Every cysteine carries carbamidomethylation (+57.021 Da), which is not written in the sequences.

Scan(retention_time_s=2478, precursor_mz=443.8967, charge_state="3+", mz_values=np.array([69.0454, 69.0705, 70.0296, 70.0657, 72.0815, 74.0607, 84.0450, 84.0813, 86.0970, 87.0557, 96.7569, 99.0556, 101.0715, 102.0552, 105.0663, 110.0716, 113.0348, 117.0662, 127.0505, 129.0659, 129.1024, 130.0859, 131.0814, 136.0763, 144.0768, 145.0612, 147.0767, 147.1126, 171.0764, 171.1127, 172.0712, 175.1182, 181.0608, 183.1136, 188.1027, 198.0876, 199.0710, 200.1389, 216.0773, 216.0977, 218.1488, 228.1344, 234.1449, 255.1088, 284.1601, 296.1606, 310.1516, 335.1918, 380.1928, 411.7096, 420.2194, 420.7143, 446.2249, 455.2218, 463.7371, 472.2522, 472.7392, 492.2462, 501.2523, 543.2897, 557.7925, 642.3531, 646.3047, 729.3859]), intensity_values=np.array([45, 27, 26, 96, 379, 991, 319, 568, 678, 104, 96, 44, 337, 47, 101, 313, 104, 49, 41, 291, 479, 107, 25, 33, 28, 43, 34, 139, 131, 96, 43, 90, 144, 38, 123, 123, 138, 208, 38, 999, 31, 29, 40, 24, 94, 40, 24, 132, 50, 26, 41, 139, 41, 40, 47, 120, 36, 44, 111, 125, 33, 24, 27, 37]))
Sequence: TNIGSQSVAHTSK
ID confidence: high
PTMs: none
Formula: C54H92N18O21
Calculated monoisotopic mass: 1328.6684 Da
Precursor mass error: -0.1 ppm
Backbone bonds with an ion: 10 of 12
Protein match: G-protein coupled receptors family 2 profile 2 domain-containing protein (TRIADDRAFT_57516, B3RZN3)
Peaks accounted for:
y_1: 147.11
y_1(2+): 74.06
y_2: 234.14
y_3: 335.19
y_4: 472.25
y_5: 543.29
y_6: 642.35
y_7: 729.39
y_9(2+): 472.74
y_10(2+): 501.25
y_11(2+): 557.79
b_2: 216.10
y_1-18: 129.10
y_1-17: 130.09
y_8-18(2+): 420.22
y_8-17(2+): 420.71
y_9-18(2+): 463.74
y_10-18(2+): 492.25
b_2-18: 198.09
b_2-17: 199.07
b_5-18: 455.22
a_2: 188.10
int GS-28: 117.07
int GS-18: 127.05
int GS: 145.06
int IG: 171.11
int NI-28: 200.14
int NI: 228.13
int AHT: 310.15
Imm-V: 72.08
Imm-Q-17: 84.05
Imm-K-17: 84.08
Imm-L/I: 86.10
Imm-N: 87.06
Imm-Q: 101.07
Imm-H: 110.07

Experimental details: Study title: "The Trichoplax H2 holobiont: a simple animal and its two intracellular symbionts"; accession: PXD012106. Source species: Trichoplax sp. H2. Peptides were produced with trypsin as the protease. Instrument = Q Exactive; fragmentation = HCD.